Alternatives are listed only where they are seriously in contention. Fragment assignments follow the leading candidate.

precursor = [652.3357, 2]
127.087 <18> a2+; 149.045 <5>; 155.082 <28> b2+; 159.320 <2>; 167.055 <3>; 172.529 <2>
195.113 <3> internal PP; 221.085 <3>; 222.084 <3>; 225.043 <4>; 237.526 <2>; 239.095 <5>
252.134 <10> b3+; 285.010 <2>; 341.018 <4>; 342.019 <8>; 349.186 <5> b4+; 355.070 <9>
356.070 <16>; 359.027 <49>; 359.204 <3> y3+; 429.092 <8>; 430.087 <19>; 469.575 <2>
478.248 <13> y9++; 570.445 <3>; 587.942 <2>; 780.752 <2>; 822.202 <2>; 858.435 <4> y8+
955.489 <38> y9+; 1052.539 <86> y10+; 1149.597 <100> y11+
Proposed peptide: GPPPPPTATEPSR - 90%
Mods: none; Chemical formula: C57H90N16O19; Explained intensity: 67%; Backbone bonds with an ion: 5 of 12; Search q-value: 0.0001; Observed mass: 1302.657 Da

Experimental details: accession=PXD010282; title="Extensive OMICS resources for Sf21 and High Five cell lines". Species listed for the study: Spodoptera frugiperda and Trichoplusia ni. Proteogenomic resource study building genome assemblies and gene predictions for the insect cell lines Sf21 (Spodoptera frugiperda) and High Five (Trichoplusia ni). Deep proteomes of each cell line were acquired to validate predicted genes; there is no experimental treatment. Sample details: strain: High Five; material: cells; extract: tryptic peptides, high pH reversed-phase prefractionated; method: MaxQuant Andromeda peak list, HCD FTMS. The proteins had been digested by trypsin. Processing: isotope clusters collapsed and converted to charge 1; other peaks left as measured.